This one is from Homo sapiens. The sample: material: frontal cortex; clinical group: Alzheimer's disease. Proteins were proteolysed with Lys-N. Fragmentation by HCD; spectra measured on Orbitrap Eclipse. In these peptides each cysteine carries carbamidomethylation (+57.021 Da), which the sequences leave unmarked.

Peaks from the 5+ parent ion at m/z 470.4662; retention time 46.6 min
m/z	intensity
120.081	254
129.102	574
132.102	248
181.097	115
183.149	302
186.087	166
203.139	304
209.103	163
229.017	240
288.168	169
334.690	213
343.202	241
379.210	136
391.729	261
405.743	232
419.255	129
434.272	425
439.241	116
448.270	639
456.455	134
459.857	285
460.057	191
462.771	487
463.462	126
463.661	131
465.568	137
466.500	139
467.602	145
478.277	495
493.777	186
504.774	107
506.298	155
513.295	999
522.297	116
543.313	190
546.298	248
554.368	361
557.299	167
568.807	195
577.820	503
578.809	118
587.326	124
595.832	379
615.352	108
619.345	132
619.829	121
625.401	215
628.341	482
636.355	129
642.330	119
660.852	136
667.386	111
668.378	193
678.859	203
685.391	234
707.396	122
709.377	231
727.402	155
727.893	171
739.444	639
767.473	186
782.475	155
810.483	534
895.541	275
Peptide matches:
1. KARLTDPIPTTETSIAPRQRP: high, 90%
PTMs: none; Monoisotopic mass: 2347.2972 Da; Share of listed intensity explained: 35%; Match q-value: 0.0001; Source protein: AP2-associated protein kinase 1 (AAK1, Q2M2I8); Residues: 350-370; Organism: Homo sapiens
Peak annotations: 334.690 b6-17^2+, 343.202 b6^2+, 391.729 b7^2+, 419.255 y7^2+, 448.270 b8^2+, 462.771 y8^2+, 513.295 y9^2+, 568.807 y10-18^2+, 577.820 y10^2+, 619.829 y11-17^2+, 628.341 y11^2+, 636.355 y5-17, 667.386 b6-18, 668.378 b6-17, 678.859 y12^2+, 685.391 b6, 707.396 y6-17, 895.541 b8